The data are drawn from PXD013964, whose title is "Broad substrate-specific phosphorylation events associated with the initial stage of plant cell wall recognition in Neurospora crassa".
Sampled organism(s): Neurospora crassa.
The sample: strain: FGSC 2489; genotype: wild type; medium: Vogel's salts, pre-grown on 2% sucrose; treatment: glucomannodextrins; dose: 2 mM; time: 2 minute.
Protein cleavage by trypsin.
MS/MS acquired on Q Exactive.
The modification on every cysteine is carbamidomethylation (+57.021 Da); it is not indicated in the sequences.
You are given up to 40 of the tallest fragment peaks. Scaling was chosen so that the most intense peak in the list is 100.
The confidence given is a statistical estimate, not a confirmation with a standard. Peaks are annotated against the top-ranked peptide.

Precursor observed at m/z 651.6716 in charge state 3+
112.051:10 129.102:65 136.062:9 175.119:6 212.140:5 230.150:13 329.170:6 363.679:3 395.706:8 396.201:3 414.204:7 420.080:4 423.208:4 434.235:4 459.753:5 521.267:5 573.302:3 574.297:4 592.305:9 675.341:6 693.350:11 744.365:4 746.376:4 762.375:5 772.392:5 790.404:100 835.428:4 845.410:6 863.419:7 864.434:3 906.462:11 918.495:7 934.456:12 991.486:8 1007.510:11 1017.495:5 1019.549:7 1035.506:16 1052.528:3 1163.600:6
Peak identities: 175.119 [y1 +R] | 434.235 [y4 +SAT] | 521.267 [y5 +S] | 592.305 [y6 +A] | 693.350 [y7 +T] | 790.404 [y8 +P] | 395.706 [y8++] | 918.495 [y9 +K] | 459.753 [y9++] | 1019.549 [y10 +T] | 574.297 [b6] | 675.341 [b7 +T] | 762.375 [b8 +S] | 863.419 [b9 +T] | 934.456 [b10 +A] | 1035.506 [b11 +T] | 1163.600 [b12 +K] | 772.392 [y8-H2O] | 329.170 [b7-H2O++] | 744.365 [b8-H2O] | 845.410 [b9-H2O] | 423.208 [b9-H2O++] | 1017.495 [b11-H2O] | 573.302 [b12-H2O++] | 835.428 [a9] | 906.462 [a10] | 1007.510 [a11] | 212.140 [internal-TK-H2O] | 230.150 [internal-TK]
Interpretation: RSATGTTSTATKPTASSATR (high, 99%)
Modifications: none
Chemical formula: C77H137N27O32
Mass error: +0.3 ppm
Matched intensity: 72%
Source protein: ELK domain-containing protein (NCU04826, Q7S6K9)
Taxon: Neurospora crassa